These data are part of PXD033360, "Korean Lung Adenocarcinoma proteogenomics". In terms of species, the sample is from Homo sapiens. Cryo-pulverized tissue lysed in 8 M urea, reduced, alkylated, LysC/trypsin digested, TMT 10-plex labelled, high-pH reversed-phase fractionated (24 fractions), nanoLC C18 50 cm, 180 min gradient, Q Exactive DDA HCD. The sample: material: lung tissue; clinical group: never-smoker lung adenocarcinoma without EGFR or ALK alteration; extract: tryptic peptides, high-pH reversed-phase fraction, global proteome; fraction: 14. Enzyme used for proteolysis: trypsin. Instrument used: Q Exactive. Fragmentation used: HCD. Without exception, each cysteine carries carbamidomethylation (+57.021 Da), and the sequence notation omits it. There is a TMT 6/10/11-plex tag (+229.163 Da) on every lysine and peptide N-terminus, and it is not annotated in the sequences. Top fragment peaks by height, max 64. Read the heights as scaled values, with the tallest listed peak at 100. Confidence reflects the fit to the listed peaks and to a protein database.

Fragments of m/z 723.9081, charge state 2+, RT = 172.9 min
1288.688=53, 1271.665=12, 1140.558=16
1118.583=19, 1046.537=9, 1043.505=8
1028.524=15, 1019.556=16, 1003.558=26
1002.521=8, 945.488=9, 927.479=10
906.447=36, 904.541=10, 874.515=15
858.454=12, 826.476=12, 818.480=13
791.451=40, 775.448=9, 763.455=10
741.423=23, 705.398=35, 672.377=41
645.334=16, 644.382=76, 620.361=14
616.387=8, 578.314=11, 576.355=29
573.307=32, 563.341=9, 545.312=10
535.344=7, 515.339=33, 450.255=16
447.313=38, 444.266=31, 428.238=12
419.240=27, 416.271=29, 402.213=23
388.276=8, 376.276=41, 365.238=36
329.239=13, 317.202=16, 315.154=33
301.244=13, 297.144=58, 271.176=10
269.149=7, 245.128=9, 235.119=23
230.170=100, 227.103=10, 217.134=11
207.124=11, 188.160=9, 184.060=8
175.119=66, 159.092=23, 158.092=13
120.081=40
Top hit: VDEVWSTLLR
Probability correct: 99%
Could also be: n/a
Molecular formula: C63[13C]4H108N15[15N]O19; Calculated mass: 1445.8081 Da; Matched intensity: 40%; Bonds covered: 8 of 9; Protein's organism: Homo sapiens; Precursor neutral mass: 1445.802 Da; Specificity: one end was not made by the enzyme
Ions assigned: 175.119 -> y1; 775.448 -> y6; 874.515 -> y7; 1003.558 -> y8; 1118.583 -> y9; 329.239 -> b1; 444.266 -> b2; 573.307 -> b3; 672.377 -> b4; 858.454 -> b5; 945.488 -> b6; 1046.537 -> b7; 158.092 -> y1-NH3; 271.176 -> y2-NH3; 927.479 -> b6-H2O; 1028.524 -> b7-H2O; 301.244 -> a1; 416.271 -> a2; 545.312 -> a3; 644.382 -> a4; 159.092 -> immonium W; 230.170 -> cleaved tag